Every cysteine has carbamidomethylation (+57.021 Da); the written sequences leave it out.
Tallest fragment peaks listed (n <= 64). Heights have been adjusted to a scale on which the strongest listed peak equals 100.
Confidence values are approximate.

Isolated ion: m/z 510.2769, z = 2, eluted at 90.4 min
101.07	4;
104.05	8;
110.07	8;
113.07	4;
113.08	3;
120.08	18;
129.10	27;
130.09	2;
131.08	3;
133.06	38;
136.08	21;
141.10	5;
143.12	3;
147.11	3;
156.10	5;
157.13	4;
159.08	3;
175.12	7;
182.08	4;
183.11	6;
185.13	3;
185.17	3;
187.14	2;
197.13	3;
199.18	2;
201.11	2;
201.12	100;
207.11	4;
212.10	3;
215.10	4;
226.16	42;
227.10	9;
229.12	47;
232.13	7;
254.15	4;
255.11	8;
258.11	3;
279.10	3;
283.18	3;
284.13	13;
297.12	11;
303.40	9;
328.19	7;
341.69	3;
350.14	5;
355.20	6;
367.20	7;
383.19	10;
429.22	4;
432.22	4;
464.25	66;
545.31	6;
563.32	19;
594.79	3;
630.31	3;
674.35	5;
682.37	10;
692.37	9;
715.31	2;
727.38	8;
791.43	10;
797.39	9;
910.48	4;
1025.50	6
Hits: {"DIVEVPKGY": "confident"}
Calculated mass: 1018.5335 Da | Error: +5.6 ppm | Share of listed intensity explained: 51% | Cleavages seen: 6 of 8 | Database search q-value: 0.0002 | Species: Drosophila melanogaster | Measured neutral mass: 1018.539 Da | Termini: one end was not made by the enzyme | Order taken from the database: D1-I2, K7-G8
Fragment annotation: 136.08 Y immonium | 182.08 y1 | 197.13 internal VP | 201.12 a2 | 226.16 internal PK | 229.12 b2 | 283.18 internal PKG | 328.19 b3 | 367.20 y3 | 464.25 y4 | 563.32 y5 | 674.35 y6-H2O | 692.37 y6 | 791.43 y7

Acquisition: Sample species: Drosophila melanogaster. Digestion was done with trypsin. The technique used to fragment the peptides was HCD.